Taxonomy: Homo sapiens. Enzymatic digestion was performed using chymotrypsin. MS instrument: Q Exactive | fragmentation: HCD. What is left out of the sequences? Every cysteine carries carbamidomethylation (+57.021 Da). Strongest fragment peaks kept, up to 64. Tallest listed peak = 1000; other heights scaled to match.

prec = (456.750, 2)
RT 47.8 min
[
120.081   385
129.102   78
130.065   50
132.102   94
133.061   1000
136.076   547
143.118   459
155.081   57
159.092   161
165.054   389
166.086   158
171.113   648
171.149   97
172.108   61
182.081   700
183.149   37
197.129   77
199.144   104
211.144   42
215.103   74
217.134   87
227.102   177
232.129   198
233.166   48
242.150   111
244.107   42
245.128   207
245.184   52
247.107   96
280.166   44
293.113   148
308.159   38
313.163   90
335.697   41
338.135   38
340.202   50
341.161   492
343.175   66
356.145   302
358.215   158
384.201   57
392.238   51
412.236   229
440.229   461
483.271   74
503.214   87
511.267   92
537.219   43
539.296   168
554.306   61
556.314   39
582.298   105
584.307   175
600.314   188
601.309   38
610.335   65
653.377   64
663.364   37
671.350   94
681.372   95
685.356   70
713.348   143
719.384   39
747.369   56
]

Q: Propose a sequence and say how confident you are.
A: {"GLAPGWVVN": "near certain"}

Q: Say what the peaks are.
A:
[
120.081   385 n/a
129.102   78 n/a
130.065   50 n/a
132.102   94 n/a
133.061   1000 y(1)
136.076   547 n/a
143.118   459 a(2)
155.081   57 n/a
159.092   161 Imm-W
165.054   389 n/a
166.086   158 n/a
171.113   648 b(2)
171.149   97 n/a
172.108   61 n/a
182.081   700 n/a
183.149   37 n/a
197.129   77 n/a
199.144   104 n/a
211.144   42 n/a
215.103   74 y(2)-NH3
217.134   87 n/a
227.102   177 n/a
232.129   198 y(2)
233.166   48 n/a
242.150   111 b(3)
244.107   42 n/a
245.128   207 n/a
245.184   52 n/a
247.107   96 n/a
280.166   44 n/a
293.113   148 n/a
308.159   38 n/a
313.163   90 n/a
335.697   41 n/a
338.135   38 n/a
340.202   50 n/a
341.161   492 internal PGW
343.175   66 internal GWV
356.145   302 n/a
358.215   158 n/a
384.201   57 n/a
392.238   51 n/a
412.236   229 n/a
440.229   461 internal PGWV
483.271   74 n/a
503.214   87 n/a
511.267   92 n/a
537.219   43 n/a
539.296   168 internal PGWVV
554.306   61 a(6)
556.314   39 n/a
582.298   105 b(6)
584.307   175 n/a
600.314   188 n/a
601.309   38 n/a
610.335   65 n/a
653.377   64 a(7)
663.364   37 b(7)-H2O
671.350   94 y(6)
681.372   95 b(7)
685.356   70 n/a
713.348   143 n/a
719.384   39 n/a
747.369   56 n/a
]

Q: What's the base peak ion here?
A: At m/z 133.061 the ion is y(1), which denotes the last residue (N), charge 1+.

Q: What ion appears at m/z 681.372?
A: m/z 681.372, ion b(7), the first 7 residues (GLAPGWV), charge 1+.

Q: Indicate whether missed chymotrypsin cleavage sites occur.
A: Yes: after L2 and W6 (2 in all).

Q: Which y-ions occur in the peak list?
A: y1, y2 and y6.